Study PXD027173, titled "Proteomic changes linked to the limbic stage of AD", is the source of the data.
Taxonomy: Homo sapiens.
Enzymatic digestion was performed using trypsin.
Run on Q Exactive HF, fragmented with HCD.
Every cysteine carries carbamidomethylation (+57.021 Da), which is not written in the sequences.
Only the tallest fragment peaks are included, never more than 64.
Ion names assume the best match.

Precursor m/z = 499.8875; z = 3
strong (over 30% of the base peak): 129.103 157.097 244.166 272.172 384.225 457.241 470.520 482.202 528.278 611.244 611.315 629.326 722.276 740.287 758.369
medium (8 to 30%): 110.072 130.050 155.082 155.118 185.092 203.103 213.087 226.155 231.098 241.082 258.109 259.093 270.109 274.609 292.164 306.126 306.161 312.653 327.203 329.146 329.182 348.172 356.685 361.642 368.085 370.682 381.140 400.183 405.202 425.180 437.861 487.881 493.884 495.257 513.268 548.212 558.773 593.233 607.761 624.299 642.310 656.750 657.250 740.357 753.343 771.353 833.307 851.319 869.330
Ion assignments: [(244.166, "y2"), (425.180, "y3"), (482.202, "y4"), (611.244, "y5"), (306.126, "y5++"), (740.287, "y6"), (869.330, "y7"), (329.182, "b3"), (457.241, "b5"), (528.278, "b6"), (629.326, "b7"), (758.369, "b8"), (129.103, "y1-H2O"), (226.155, "y2-H2O"), (327.203, "y3-H3PO4"), (384.225, "y4-H3PO4"), (513.268, "y5-H3PO4"), (593.233, "y5-H2O"), (642.310, "y6-H3PO4"), (722.276, "y6-H2O"), (361.642, "y6-H2O++"), (771.353, "y7-H3PO4"), (851.319, "y7-H2O"), (548.212, "y10-NH3++"), (185.092, "b4-NH3++"), (611.315, "b7-H2O"), (306.161, "b7-H2O++"), (740.357, "b8-H2O"), (370.682, "b8-H2O++"), (493.884, "precursor-H2O+++"), (203.103, "int. TE-CO"), (213.087, "int. TE-H2O"), (231.098, "int. TE"), (241.082, "int. EE-H2O"), (258.109, "int. AEG"), (259.093, "int. EE"), (329.146, "int. AEGA"), (368.085, "int. EGT[Phospho]")]
Peptide call: KAEGAATEEEGT[Phospho]PK (99%)
Mods: phosphorylation on T12; Molecular formula: C58H97N16O28P; Matched intensity: 71%; Bonds covered: 9 of 13; Measured neutral mass: 1496.641 Da; Residues whose order the peaks leave open: K1-E3, G4-A5, P13-K14